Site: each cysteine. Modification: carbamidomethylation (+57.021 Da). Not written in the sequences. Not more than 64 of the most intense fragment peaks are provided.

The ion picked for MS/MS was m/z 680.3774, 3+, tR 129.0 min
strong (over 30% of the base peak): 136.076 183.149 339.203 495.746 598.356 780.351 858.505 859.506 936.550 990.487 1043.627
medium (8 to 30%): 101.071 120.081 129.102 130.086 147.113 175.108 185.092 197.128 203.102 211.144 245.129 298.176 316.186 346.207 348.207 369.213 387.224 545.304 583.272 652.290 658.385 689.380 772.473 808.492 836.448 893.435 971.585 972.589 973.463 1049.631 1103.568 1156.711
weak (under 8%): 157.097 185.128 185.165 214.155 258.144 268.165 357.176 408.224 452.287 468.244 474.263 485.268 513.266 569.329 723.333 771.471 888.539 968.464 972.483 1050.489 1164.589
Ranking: {"LKAN[+0.9840]AVPIQIPIGAEDNFK": "strong, 95%"}
Modifications: deamidation on N4
Calculated mass: 2038.1099 Da
Error: +0.2 ppm
Matched intensity: 55%
Peak annotations:
147.113 y1
408.224 y3
652.290 y5
723.333 y6
780.351 y7
893.435 y8
990.487 y9
495.746 y9^2+
1103.568 y10
598.356 b6
348.207 b7^2+
808.492 b8
936.550 b9
1049.631 b10
129.102 y1-H2O
130.086 y1-NH3
972.483 y9-H2O
973.463 y9-NH3
339.203 b7-H2O^2+
183.149 int PI-CO
197.128 int VP
211.144 int PI
268.165 int AVP
357.176 int AN[+0.9840]AV
452.287 int PIQI
468.244 int PIGAE
583.272 int PIGAED
101.071 imm(Q)
120.081 imm(F)

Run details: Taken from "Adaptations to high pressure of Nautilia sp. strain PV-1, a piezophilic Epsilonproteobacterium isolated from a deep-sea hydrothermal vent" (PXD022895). The sample was sourced from Nautilia sp. PV-1. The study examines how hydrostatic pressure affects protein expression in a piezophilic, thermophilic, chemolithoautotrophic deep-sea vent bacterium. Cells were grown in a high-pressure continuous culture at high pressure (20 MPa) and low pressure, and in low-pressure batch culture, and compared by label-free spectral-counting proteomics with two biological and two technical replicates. Sample conditions: strain: PV-1; material: cells; genome: NZ_CP026530. Proteolytic enzyme: trypsin. Acquisition was done on Q Exactive HF.